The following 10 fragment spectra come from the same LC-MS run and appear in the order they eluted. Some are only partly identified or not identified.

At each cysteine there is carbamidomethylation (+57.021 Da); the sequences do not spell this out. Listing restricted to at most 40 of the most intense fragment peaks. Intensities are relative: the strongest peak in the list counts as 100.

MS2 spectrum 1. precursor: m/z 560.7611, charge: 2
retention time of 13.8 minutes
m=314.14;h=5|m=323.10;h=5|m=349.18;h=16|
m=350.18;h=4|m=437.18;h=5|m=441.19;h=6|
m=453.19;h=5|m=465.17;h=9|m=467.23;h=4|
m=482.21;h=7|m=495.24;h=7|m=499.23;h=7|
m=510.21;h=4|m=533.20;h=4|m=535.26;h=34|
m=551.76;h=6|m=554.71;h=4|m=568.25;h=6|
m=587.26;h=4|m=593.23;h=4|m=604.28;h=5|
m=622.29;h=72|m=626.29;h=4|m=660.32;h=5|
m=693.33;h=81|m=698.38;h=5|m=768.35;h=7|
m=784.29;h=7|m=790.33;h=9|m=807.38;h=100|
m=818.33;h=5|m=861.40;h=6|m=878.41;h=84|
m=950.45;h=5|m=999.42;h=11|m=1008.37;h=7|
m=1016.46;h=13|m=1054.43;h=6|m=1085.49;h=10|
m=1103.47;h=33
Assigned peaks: 349.18 y3+; 535.26 y4+; 622.29 y5+; 693.33 y6+; 807.38 y7+; 878.41 y8+; 314.14 b4+; 499.23 b6+; 604.28 y5-H2O+; 482.21 b6-NH3+; 568.25 b7-H2O+; 551.76 precursor-H2O++
Interpretation: NGAANASWSSR
Match confidence: near certain

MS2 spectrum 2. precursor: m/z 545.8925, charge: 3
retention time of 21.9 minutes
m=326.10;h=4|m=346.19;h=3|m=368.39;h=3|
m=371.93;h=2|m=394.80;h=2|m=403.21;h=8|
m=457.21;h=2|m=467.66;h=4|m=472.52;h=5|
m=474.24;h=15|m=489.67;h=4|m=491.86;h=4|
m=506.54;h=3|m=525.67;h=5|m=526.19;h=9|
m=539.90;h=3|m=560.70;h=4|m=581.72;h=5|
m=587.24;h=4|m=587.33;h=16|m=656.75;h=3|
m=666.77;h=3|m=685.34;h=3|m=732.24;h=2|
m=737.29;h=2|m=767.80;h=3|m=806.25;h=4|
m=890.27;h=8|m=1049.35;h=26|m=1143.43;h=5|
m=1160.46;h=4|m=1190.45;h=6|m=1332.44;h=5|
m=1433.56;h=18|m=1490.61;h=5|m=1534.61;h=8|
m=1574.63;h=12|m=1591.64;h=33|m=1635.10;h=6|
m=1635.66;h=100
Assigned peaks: 346.19 y3+; 403.21 y4+; 474.24 y5+; 587.33 y6+; 1160.46 y10+; 666.77 y12++; 1433.56 y13+; 1534.61 y14+; 767.80 y14++; 806.25 b7+; 1049.35 b9+; 457.21 y5-NH3+; 685.34 y7-NH3+; 1143.43 y10-NH3+; 539.90 precursor-H2O+++; 1635.66 precursor+
Interpretation: TTTGDYEQDLAGGNR and a calcium ion in place of two protons (+37.947 Da), position not fixed by the fragments
Match confidence: very likely

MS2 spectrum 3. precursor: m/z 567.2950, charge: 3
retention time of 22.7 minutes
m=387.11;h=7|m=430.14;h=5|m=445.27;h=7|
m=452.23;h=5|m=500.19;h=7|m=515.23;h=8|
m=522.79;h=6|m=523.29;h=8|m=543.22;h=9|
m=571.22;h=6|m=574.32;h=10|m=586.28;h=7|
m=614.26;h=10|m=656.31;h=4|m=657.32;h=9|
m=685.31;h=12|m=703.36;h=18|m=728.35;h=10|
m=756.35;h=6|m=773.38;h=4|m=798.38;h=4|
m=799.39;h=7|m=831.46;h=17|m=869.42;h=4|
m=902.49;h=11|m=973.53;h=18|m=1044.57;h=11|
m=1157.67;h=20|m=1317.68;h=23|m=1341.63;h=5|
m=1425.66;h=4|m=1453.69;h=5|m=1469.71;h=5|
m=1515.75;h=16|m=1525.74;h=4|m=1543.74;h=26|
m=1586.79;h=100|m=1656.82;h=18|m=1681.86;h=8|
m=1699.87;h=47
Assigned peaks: 445.27 y5+; 574.32 y6+; 703.36 y7+; 831.46 y8+; 902.49 y9+; 973.53 y10+; 1044.57 y11+; 522.79 y11++; 1317.68 y13+; 1515.75 y15+; 1586.79 y16+; 543.22 b5+; 656.31 b6+; 798.38 b8+; 869.42 b9+; 515.23 a5+; 1699.87 precursor+; 430.14 internal AS[-18.0106]EC
Interpretation: LAS[-18.0106]ECLAAAKEEGAAVK
Match confidence: toss-up
Not ruled out: LASE[-18.0106]CLAAAKEEGAAVK, long shot
Positional isomers that this scan does not fully resolve.

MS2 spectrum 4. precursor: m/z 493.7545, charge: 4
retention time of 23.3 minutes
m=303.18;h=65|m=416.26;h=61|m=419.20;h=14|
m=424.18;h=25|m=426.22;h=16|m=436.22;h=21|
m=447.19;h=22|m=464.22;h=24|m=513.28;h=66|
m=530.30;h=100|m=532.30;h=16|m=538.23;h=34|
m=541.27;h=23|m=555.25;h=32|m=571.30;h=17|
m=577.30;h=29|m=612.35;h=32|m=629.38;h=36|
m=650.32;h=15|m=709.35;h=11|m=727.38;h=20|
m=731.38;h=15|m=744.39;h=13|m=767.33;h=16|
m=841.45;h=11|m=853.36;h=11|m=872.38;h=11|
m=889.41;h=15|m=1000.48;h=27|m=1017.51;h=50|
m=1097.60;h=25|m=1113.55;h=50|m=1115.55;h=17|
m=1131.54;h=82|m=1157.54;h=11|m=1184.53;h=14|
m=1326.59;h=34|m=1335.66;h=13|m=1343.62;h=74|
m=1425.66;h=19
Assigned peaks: 303.18 y3+; 416.26 y4+; 530.30 y5+; 629.38 y6+; 744.39 y7+; 841.45 y8+; 464.22 b4+; 577.30 b5+; 889.41 b8+; 1017.51 b9+; 1131.54 b10+; 1343.62 b12+; 513.28 y5-NH3+; 612.35 y6-NH3+; 727.38 y7-NH3+; 447.19 b4-NH3+; 872.38 b8-NH3+; 1000.48 b9-NH3+; 1113.55 b10-H2O+; 1326.59 b12-NH3+; 1425.66 b13-NH3+; 436.22 a4+
Interpretation: KGDYLDT[-18.0106]NKNPDVNLGAR
Match confidence: toss-up
Not ruled out: KGDYLD[-18.0106]TNKNPDVNLGAR, long shot
Positional isomers that this scan does not fully resolve.

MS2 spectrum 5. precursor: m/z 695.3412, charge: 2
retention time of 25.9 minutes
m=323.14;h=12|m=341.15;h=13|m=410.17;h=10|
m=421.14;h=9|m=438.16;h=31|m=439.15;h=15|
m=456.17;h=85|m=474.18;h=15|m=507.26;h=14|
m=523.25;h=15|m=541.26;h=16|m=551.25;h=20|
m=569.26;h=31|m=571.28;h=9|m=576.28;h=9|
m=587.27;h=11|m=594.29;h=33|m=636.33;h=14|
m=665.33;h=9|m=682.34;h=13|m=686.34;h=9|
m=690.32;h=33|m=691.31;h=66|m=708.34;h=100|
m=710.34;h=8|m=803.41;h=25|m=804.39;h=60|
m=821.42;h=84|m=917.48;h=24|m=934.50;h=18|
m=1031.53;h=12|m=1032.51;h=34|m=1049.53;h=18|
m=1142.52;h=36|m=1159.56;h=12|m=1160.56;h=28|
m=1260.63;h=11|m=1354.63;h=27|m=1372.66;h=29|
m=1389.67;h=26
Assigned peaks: 507.26 y4+; 594.29 y5+; 708.34 y6+; 821.42 y7+; 934.50 y8+; 1049.53 y9+; 1260.63 y11+; 341.15 b3+; 456.17 b4+; 569.26 b5+; 682.34 b6+; 576.28 y5-H2O+; 690.32 y6-H2O+; 691.31 y6-NH3+; 803.41 y7-H2O+; 804.39 y7-NH3+; 917.48 y8-NH3+; 1031.53 y9-H2O+; 1032.51 y9-NH3+; 1160.56 y10-NH3+; 323.14 b3-H2O+; 438.16 b4-H2O+; 551.25 b5-H2O+; 541.26 a5+; 686.34 precursor-H2O++; 1389.67 precursor+
Interpretation: ET[-18.0106]QDLLNSCTVK
Match confidence: likely
Not ruled out: E[-18.0106]TQDLLNSCTVK, long shot
Positional isomers that this scan does not fully resolve.

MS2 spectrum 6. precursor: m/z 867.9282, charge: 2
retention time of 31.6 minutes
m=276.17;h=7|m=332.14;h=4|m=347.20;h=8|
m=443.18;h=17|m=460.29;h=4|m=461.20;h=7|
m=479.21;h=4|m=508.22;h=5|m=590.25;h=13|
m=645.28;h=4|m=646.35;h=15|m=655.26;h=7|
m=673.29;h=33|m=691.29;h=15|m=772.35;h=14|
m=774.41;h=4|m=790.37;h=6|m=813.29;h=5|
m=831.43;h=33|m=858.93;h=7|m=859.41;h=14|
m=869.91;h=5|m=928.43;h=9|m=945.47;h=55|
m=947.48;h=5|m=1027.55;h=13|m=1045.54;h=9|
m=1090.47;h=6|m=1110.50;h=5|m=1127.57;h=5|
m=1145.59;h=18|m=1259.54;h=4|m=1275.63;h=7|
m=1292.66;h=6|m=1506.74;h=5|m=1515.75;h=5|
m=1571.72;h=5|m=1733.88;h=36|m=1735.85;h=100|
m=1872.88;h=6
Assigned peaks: 276.17 y2+; 347.20 y3+; 460.29 y4+; 646.35 y6+; 774.41 y7+; 831.43 y8+; 945.47 y9+; 1145.59 y11+; 1292.66 y12+; 332.14 b3+; 443.18 b4+; 590.25 b5+; 691.29 b6+; 790.37 b7+; 928.43 y9-NH3+; 1127.57 y11-H2O+; 1275.63 y12-NH3+; 673.29 b6-H2O+; 772.35 b7-H2O+; 859.41 precursor-NH3++; 461.20 internal TTE[-18.0106]F
Interpretation: ETTE[-18.0106]FTVNGQDALATR
Match confidence: toss-up
Not ruled out: ET[-18.0106]TEFTVNGQDALATR, long shot; ETT[-18.0106]EFTVNGQDALATR, long shot; E[-18.0106]TTEFTVNGQDALATR, long shot
Positional isomers that this scan does not fully resolve.

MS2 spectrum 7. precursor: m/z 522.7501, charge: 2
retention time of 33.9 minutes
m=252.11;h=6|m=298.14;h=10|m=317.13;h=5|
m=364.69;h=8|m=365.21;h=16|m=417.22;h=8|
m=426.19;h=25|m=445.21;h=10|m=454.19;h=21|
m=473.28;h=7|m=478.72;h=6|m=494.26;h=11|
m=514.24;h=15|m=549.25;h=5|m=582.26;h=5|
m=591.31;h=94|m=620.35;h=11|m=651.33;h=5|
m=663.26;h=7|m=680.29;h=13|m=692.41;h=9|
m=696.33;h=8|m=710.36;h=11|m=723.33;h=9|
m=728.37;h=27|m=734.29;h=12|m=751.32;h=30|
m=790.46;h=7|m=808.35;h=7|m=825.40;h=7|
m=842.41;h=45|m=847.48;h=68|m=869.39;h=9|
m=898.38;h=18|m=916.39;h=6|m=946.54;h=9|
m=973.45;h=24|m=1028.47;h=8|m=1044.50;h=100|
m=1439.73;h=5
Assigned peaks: 365.21 y3+; 494.26 y4+; 591.31 y5+; 728.37 y6+; 364.69 y6++; 842.41 y7+; 973.45 y8+; 317.13 b3+; 454.19 b4+; 680.29 b6+; 751.32 b7+; 898.38 b8+; 710.36 y6-H2O+; 825.40 y7-NH3+; 478.72 y8-NH3++; 663.26 b6-NH3+; 734.29 b7-NH3+; 426.19 a4+; 723.33 a7+; 514.24 precursor-NH3++; 1044.50 precursor+; 445.21 internal PEAF
Interpretation: AMNHPEAFK
Match confidence: near certain

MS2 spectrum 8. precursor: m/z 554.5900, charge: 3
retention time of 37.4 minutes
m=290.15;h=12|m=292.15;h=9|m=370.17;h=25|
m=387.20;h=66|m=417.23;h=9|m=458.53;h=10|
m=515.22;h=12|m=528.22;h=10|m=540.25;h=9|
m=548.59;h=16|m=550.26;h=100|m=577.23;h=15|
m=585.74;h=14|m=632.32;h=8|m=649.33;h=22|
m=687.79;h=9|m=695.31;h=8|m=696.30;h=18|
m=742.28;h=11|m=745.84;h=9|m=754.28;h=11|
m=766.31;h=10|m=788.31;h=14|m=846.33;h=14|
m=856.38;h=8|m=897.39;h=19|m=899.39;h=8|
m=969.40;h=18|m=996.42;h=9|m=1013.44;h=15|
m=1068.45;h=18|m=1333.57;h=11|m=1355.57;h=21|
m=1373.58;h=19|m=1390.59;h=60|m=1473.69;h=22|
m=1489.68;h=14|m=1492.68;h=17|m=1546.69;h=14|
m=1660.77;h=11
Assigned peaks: 290.15 y2+; 387.20 y3+; 550.26 y4+; 649.33 y5+; 788.31 y6+; 1333.57 y11+; 1390.59 y12+; 1489.68 y13+; 1013.44 b10+; 370.17 y3-NH3+; 528.22 y9-NH3++; 1373.58 y12-NH3+; 996.42 b10-NH3+; 1355.57 b13-NH3+; 548.59 precursor-H2O+++
Interpretation: ATVGFNNIGDVYPDR and an aluminium ion in place of three protons (+23.958 Da), position not fixed by the fragments
Match confidence: very likely

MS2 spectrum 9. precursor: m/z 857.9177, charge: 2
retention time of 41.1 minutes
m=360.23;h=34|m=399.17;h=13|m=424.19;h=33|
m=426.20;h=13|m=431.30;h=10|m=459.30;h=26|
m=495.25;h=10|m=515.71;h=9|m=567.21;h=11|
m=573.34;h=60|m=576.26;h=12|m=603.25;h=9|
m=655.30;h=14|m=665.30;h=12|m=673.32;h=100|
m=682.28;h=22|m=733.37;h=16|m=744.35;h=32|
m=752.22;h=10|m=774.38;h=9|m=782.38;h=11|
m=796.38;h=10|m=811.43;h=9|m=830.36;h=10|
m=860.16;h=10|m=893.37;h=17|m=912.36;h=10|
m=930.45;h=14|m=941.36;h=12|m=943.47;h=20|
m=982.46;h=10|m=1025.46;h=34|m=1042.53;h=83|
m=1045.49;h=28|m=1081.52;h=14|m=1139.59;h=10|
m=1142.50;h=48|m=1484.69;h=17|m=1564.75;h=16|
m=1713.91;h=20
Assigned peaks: 673.32 y7+; 744.35 y8+; 1142.50 y12+; 360.23 b3+; 459.30 b4+; 573.34 b5+; 1042.53 b10+; 1139.59 b11+; 655.30 y7-H2O+
Interpretation: LVFVNPDADAPN[+0.9840]GATVN
Match confidence: toss-up
Not ruled out: LVFVNPDADAPNGATVN[+0.9840], long shot
Positional isomers that this scan does not fully resolve.

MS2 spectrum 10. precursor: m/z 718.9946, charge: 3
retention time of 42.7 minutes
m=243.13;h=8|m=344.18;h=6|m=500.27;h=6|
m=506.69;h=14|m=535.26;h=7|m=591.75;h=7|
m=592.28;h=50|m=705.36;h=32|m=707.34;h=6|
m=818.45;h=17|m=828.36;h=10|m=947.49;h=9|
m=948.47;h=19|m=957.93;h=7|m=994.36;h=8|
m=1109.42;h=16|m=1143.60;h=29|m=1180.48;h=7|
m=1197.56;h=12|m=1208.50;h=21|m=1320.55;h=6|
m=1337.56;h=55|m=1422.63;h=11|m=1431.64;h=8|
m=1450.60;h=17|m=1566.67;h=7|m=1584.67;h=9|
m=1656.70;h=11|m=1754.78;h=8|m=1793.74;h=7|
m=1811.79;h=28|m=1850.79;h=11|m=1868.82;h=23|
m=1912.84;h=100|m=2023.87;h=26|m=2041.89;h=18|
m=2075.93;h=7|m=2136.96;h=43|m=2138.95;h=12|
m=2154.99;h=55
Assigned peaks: none made
Interpretation: no peptide assigned

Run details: Sample from Flavobacterium johnsoniae. Outer membrane fractions of Flavobacterium johnsoniae wild type and lolA1 or lolB1 deletion strains grown in rich CYE medium were compared by label-free proteomics. The aim was to see which outer membrane proteins and lipoproteins, especially gliding and Type IX secretion components, depend on LolA1 and LolB1. enzyme=trypsin. Analysis was carried out on timsTOF Pro.